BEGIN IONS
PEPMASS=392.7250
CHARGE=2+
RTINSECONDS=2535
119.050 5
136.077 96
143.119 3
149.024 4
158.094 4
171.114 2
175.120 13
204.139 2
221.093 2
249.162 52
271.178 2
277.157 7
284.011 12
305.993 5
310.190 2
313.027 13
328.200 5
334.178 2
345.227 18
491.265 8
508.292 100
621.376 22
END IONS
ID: YLYGIR
Probability: 95%
PTMs: none | Formula: C38H57N9O9 | Error: +9.6 ppm | Share of listed intensity explained: 89% | Bond coverage: 4 of 5 | Protein match: 1-acyl-sn-glycerol-3-phosphate acyltransferase alpha (AGPAT1, Q99943) | Residues: 78-83 | Taxon: Homo sapiens | Measured neutral mass: 783.435 Da | Order taken from the database: G4-I5
Peaks accounted for: immonium Y (136.077) | internal GI-CO (143.119) | y1-NH3+ (158.094) | internal GI (171.114) | y1+ (175.120) | internal YG (221.093) | a2+ (249.162) | y2-NH3+ (271.178) | b2+ (277.157) | y3-NH3+ (328.200) | internal LYG (334.178) | y3+ (345.227) | y4-NH3+ (491.265) | y4+ (508.292) | y5+ (621.376)

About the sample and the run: The material is from Homo sapiens. The sample was digested using trypsin. The fragmentation method was HCD.